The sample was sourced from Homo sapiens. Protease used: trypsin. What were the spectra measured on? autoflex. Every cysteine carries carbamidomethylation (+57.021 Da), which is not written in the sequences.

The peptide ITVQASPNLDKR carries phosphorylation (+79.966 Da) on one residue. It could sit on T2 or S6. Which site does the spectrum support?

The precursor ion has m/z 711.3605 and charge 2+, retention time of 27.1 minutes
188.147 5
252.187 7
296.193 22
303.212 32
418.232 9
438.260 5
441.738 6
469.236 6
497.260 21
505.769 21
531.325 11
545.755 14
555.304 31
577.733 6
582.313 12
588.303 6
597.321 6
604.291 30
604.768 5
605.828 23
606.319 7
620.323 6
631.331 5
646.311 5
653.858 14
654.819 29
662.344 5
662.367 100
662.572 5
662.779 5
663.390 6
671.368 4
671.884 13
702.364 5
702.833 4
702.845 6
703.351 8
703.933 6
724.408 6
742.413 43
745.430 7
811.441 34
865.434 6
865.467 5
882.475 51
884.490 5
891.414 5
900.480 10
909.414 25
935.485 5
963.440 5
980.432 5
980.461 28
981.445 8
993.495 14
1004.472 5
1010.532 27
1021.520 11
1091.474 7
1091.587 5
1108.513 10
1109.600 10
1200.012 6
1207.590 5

The position is S6, as in ITVQAS[Phospho]PNLDKR. Agreement with y10++ at 604.291, y7 at 909.414 and y8 at 980.461 is found for S6 but not for T2.

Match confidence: 0.99
What each peak is: {"b3-H2O": 296.193, "y2": 303.212, "y8-H3PO4++": 441.738, "y9-H3PO4++": 505.769, "y4": 531.325, "y9-H2O++": 545.755, "y10-H3PO4++": 555.304, "b6-H3PO4": 582.313, "y10++": 604.291, "y11-H3PO4++": 605.828, "y11-NH3++": 646.311, "y11++": 654.819, "precursor-H3PO4++": 662.367, "precursor-H2O++": 702.364, "precursor-NH3++": 702.845, "precursor-NH3++ isotope": 703.351, "y6-H2O": 724.408, "y6": 742.413, "y7-H3PO4": 811.441, "y8-H3PO4": 882.475, "b8": 891.414, "y7": 909.414, "y8-NH3": 963.440, "y8": 980.461, "b9": 1004.472, "y9-H3PO4": 1010.532, "b10-H3PO4": 1021.520, "y9-NH3": 1091.474, "y9": 1108.513, "y10-H3PO4": 1109.600, "y10": 1207.590}